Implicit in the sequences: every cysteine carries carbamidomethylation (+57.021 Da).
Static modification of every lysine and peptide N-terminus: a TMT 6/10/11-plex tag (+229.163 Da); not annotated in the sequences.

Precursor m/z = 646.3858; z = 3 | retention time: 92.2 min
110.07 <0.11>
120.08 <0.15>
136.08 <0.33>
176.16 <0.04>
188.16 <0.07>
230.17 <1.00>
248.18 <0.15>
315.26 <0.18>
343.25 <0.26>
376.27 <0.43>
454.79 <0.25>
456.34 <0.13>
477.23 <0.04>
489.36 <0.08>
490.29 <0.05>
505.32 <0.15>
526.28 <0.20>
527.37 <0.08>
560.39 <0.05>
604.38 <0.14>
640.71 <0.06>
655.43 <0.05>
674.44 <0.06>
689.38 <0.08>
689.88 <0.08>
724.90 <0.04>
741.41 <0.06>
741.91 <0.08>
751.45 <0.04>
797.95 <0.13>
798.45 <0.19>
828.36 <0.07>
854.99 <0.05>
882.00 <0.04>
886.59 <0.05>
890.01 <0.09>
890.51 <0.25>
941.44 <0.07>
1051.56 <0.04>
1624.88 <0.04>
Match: ILAQATSDLVNAIK with a sodium ion in place of a proton (+21.982 Da) (unlocalised) - 0.90
Species: Mus musculus
Fragment annotation: 230.17 is intact tag, 315.26 is a1, 343.25 is b1, 376.27 is y1, 456.34 is b2, 489.36 is y2, 527.37 is b3, 560.39 is y3, 640.71 is precursor-17^3+, 655.43 is b4, 674.44 is y4, 741.41 is y12^2+, 741.91 is y12^2+ M+1, 797.95 is y13^2+, 798.45 is y13^2+ M+1, 886.59 is y6, 1051.56 is b8

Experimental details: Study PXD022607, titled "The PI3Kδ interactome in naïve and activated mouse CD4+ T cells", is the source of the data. The biological material was derived from Mus musculus. The sample: material: CD4+ T cell blasts; extract: streptavidin affinity purification; mixed: p110δ-AviTag vs control pull-down, unstimulated vs TCR-stimulated. Proteolysis: trypsin. Tandem mass spectra were obtained on Q Exactive Plus by means of HCD fragmentation.